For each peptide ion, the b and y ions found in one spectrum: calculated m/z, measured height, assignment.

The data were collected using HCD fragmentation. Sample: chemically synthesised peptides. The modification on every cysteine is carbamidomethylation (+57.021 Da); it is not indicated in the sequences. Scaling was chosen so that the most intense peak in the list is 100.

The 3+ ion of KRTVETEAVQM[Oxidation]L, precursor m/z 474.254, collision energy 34
(132.102, 32) y1
(193.629, 1) b3²⁺
(243.163, 1) b4²⁺
(279.137, 20) y2
(285.203, 1) b2
(307.685, 5) b5²⁺
(358.208, 6) b6²⁺
(386.251, 1) b3
(407.196, 1) y3
(422.730, 20) b7²⁺
(458.248, 100) b8²⁺
(485.319, 4) b4
(507.783, 56) b9²⁺
(571.812, 18) b10²⁺
(614.362, 12) b5
(645.330, 2) b11²⁺
(715.410, 3) b6
(844.452, 7) b7
(915.489, 18) b8
(1014.558, 9) b9
(1142.616, 1) b10

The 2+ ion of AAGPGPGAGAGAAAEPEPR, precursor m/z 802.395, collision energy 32
(143.081, 4) b2
(175.119, 6) y1
(200.103, 7) b3
(272.172, 100) y2
(297.156, 6) b4
(354.177, 28) b5
(401.214, 1) y3
(451.230, 5) b6
(498.267, 95) y4
(508.251, 19) b7
(577.283, 1) y13²⁺
(579.289, 15) b8
(625.810, 73) y14²⁺
(627.310, 17) y5
(636.310, 8) b9
(654.321, 13) y15²⁺
(698.347, 20) y6
(702.847, 89) y16²⁺
(707.347, 7) b10
(731.358, 50) y17²⁺
(764.369, 4) b11
(766.876, 2) y18²⁺
(769.384, 27) y7
(835.406, 3) b12
(840.421, 13) y8
(897.442, 55) y9
(906.443, 2) b13
(968.480, 23) y10
(977.480, 1) b14
(1025.501, 87) y11
(1096.538, 23) y12
(1106.522, 2) b15
(1153.560, 16) y13
(1250.612, 36) y14
(1307.634, 22) y15
(1404.687, 2) y16
(1461.708, 1) y17

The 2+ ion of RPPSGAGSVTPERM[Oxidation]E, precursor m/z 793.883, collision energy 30
(254.161, 24) b2
(295.096, 8) y2
(451.197, 32) y3
(495.267, 6) b5
(623.326, 7) b7
(646.839, 100) b13²⁺
(677.292, 9) y5
(710.358, 8) b8
(715.833, 49) y14²⁺
(720.357, 35) b14²⁺
(809.426, 21) b9
(910.474, 75) b10
(1136.569, 42) b12
(1333.605, 17) y13
(1430.658, 20) y14

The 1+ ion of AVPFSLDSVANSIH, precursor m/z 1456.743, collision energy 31
(156.077, 94) y1
(269.161, 27) y2
(470.236, 32) y4
(541.273, 100) y5
(727.373, 55) y7
(730.377, 20) b7
(817.409, 49) b8
(842.400, 37) y8
(1189.585, 43) y11
(1286.638, 27) y12

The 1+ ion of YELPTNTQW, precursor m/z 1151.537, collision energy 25
(293.113, 4) b2
(333.156, 3) y2
(406.197, 4) b3
(434.203, 1) y3
(503.250, 2) b4
(548.246, 3) y4
(604.298, 2) b5
(649.294, 1) y5
(718.341, 9) b6
(746.347, 100) y6
(819.388, 16) b7
(859.431, 30) y7
(947.447, 15) b8